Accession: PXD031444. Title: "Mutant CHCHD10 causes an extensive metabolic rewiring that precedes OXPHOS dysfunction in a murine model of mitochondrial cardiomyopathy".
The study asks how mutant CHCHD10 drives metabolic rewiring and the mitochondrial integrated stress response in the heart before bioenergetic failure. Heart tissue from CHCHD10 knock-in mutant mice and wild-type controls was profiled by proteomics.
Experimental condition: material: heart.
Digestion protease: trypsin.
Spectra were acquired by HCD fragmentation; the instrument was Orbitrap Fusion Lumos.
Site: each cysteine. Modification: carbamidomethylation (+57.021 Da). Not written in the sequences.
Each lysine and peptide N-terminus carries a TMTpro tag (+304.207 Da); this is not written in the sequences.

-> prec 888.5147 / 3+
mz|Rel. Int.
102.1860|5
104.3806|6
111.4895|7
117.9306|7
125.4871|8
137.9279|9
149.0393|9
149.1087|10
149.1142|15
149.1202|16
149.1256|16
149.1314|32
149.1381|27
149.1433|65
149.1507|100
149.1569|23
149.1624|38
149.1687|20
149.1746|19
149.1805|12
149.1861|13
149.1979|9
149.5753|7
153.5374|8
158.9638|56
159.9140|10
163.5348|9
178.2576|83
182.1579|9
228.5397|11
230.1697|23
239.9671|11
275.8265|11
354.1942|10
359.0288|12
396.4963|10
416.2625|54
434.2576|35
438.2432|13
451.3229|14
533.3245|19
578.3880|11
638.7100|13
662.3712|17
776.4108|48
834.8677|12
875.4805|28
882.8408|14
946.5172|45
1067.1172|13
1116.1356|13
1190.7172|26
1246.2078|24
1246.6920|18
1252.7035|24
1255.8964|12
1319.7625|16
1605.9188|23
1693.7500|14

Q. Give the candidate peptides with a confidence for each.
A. EVENVAITALEGLKGDLAGR, 99%

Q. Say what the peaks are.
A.
m/z 416.2625: y4
m/z 1190.7172: y9
m/z 1319.7625: y10
m/z 434.2576: b1
m/z 533.3245: b2
m/z 662.3712: b3
m/z 776.4108: b4
m/z 875.4805: b5
m/z 946.5172: b6
m/z 1067.1172: b15^2
m/z 1116.1356: b16-NH3^2
m/z 882.8408: p-NH3^3

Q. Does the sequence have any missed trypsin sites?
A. 1, on the C-terminal side of K14.

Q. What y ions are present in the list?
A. y4, y9 and y10.

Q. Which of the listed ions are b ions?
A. b1, b2, b3, b4, b5, b6 and b15.